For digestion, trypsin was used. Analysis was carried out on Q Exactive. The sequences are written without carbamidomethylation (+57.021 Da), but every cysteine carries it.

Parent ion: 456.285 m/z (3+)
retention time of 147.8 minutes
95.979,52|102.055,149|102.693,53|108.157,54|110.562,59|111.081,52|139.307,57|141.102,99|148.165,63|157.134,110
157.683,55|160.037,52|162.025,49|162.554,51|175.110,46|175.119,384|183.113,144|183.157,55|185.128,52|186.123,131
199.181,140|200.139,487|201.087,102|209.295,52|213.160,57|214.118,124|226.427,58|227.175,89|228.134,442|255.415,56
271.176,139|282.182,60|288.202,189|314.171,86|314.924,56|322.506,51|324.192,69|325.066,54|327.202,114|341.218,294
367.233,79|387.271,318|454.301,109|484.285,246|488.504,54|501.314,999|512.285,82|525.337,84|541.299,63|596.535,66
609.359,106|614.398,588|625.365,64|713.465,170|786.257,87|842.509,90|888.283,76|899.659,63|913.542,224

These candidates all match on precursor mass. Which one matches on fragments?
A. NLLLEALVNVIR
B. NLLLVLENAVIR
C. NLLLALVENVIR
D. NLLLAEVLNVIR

Best fit: D
Match counts for b and y ions: 9 for A, 7 for B, 10 for C and 12 for D.

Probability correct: 0.99
Peaks accounted for: 175.119: y1, 288.202: y2, 387.271: y3, 501.314: y4, 614.398: y5, 713.465: y6, 842.509: y7, 913.542: y8, 228.134: b2, 341.218: b3, 454.301: b4, 525.337: b5, 271.176: y2-NH3, 484.285: y4-NH3, 324.192: b3-NH3, 200.139: a2, 157.134: internal LA-CO, 185.128: internal LA, 186.123: internal NV-CO, 199.181: internal LL-CO, 201.087: internal AE, 213.160: internal VL, 214.118: internal NV, 227.175: internal LL, 314.171: internal LAE, 327.202: internal VLN, 102.055: E immonium